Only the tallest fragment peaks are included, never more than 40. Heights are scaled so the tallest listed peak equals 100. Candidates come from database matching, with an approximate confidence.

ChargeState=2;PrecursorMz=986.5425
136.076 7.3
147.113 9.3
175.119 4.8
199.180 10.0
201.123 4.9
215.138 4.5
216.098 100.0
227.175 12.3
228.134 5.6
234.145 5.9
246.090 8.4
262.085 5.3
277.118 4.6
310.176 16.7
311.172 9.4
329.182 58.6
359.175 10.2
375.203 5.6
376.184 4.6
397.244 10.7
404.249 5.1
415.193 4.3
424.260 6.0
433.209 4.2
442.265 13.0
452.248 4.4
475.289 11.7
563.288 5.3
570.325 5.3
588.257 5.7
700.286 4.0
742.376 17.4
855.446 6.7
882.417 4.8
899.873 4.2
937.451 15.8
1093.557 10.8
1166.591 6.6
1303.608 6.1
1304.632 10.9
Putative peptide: TNLILLSTNFLGDFIYK [firm, 99%]
Modified residues: none | Monoisotopic mass: 1971.0717 Da | Precursor error: -0.6 ppm | Matched intensity: 63% | Bonds covered: 7 of 16 | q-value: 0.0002 | From protein: 26S proteasome non-ATPase regulatory subunit 13 (C4QP66) | Protein's organism: Schistosoma mansoni | Measured neutral mass: 1971.070 Da
Assignments: 136.076 = imm. Y, 147.113 = y1, 199.180 = internal LI-CO, 201.123 = internal LS, 216.098 = b2, 227.175 = internal LI, 228.134 = internal NL, 310.176 = y2, 311.172 = b3-H2O, 329.182 = b3, 375.203 = internal NFL, 376.184 = internal DFI, 433.209 = internal FLGD, 442.265 = b4, 570.325 = y4, 742.376 = y6

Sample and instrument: Origin (species): Schistosoma mansoni. Sample conditions: material: male posterior third (back end); time: adult, 45 days after mouse infection; sex: male. Digest: trypsin.